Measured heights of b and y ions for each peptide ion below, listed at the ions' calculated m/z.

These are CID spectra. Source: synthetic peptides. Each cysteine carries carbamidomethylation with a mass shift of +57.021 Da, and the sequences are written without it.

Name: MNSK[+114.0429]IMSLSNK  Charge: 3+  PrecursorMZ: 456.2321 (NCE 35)
(147.1128,3) = y1
(231.1396,3) = y4++
(246.0907,9) = b2
(261.1557,4) = y2
(274.6556,6) = y5++
(288.1339,5) = b4++
(333.1227,4) = b3
(340.1758,30) = y6++
(344.6760,24) = b5++
(348.1878,27) = y3
(396.7178,26) = y7++
(410.1962,42) = b6++
(461.2718,7) = y4
(510.2543,9) = b8++
(517.7868,4) = y8++
(548.3038,100) = y5
(561.3028,28) = y9++
(575.2606,9) = b4
(610.7917,3) = b10++
(618.3243,37) = y10++
(679.3444,31) = y6
(688.3447,22) = b5
(792.4284,3) = y7
(819.3851,4) = b6

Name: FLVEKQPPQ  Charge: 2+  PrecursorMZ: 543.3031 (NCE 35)
(244.1292,17) = y2
(261.1598,57) = b2
(341.1819,100) = y3
(360.2282,19) = b3
(373.2158,2) = b6++
(413.2269,31) = y7++
(421.7422,2) = b7++
(469.2405,9) = y4
(469.7689,11) = y8++
(489.2708,15) = b4
(597.3355,25) = y5
(617.3657,11) = b5
(726.3781,61) = y6
(745.4243,84) = b6
(825.4465,98) = y7
(842.4771,8) = b7
(938.5306,2) = y8

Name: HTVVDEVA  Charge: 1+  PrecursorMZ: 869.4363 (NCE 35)
(338.1823,2) = b3
(437.2507,7) = b4
(552.2776,16) = b5
(631.3297,2) = y6
(681.3203,35) = b6
(732.3774,2) = y7
(780.3887,100) = b7

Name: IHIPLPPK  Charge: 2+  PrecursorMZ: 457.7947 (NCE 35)
(147.1128,3) = y1
(244.1656,6) = y2
(251.1503,79) = b2
(336.2156,4) = b6++
(341.2183,39) = y3
(364.2343,100) = b3
(384.7420,3) = b7++
(401.2527,43) = y7++
(461.2871,1) = b4
(551.3552,97) = y5
(574.3712,16) = b5
(664.4392,92) = y6
(671.4239,5) = b6
(768.4767,4) = b7
(801.4981,2) = y7

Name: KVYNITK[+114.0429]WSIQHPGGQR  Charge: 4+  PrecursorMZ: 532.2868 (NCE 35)
(228.1707,3) = b2
(257.6403,27) = y5++
(309.6841,5) = b5++
(326.1697,7) = y6++
(360.1990,4) = y3
(383.2135,6) = b8+++
(389.2002,6) = y10+++
(390.1990,6) = y7++
(391.2340,7) = b3
(417.2205,9) = y4
(446.7410,22) = y8++
(449.9188,2) = b10+++
(469.9128,29) = y11+++
(481.2769,19) = b7++
(490.2570,100) = y9++
(492.6050,4) = b11+++
(503.5954,85) = y12+++
(505.2769,8) = b4
(514.2732,43) = y5
(541.2901,2) = y13+++
(574.3166,16) = b8++
(579.3044,8) = y14+++
(583.2967,100) = y10++
(589.6494,1) = b14+++
(608.6566,2) = b15+++
(617.8326,3) = b9++
(618.3610,34) = b5
(633.6589,29) = y15+++
(651.3322,10) = y6
(666.6816,15) = y16+++
(674.3746,4) = b10++
(704.3657,37) = y11++
(719.4086,12) = b6
(738.4039,3) = b11++
(754.8895,18) = y12++
(779.3907,3) = y7
(806.9333,21) = b12++
(811.4315,4) = y13++
(868.4530,2) = y14++
(961.5466,3) = b7

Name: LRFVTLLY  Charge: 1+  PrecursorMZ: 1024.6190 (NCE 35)
(417.2609,6) = b3
(509.2970,2) = y4
(516.3293,8) = b4
(617.3770,4) = b5
(730.4610,32) = b6
(843.5451,100) = b7
(911.5349,8) = y7

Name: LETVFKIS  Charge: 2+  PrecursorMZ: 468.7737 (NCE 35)
(219.1339,12) = y2
(243.1339,55) = b2
(344.1816,10) = b3
(347.2289,7) = y3
(347.7103,1) = y6++
(359.7103,5) = b6++
(412.2316,8) = y7++
(416.2524,27) = b7++
(443.2500,8) = b4
(494.2973,26) = y4
(590.3184,6) = b5
(593.3657,14) = y5
(694.4134,100) = y6
(718.4134,20) = b6
(823.4560,5) = y7
(831.4974,23) = b7

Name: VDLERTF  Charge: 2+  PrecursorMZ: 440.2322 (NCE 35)
(166.0863,12) = y1
(215.1026,45) = b2
(267.1339,5) = y2
(328.1867,10) = b3
(333.1845,21) = y5++
(357.6927,7) = b6++
(390.6980,1) = y6++
(423.2350,45) = y3
(457.2293,4) = b4
(552.2776,77) = y4
(613.3304,5) = b5
(665.3617,100) = y5
(714.3781,16) = b6
(780.3887,20) = y6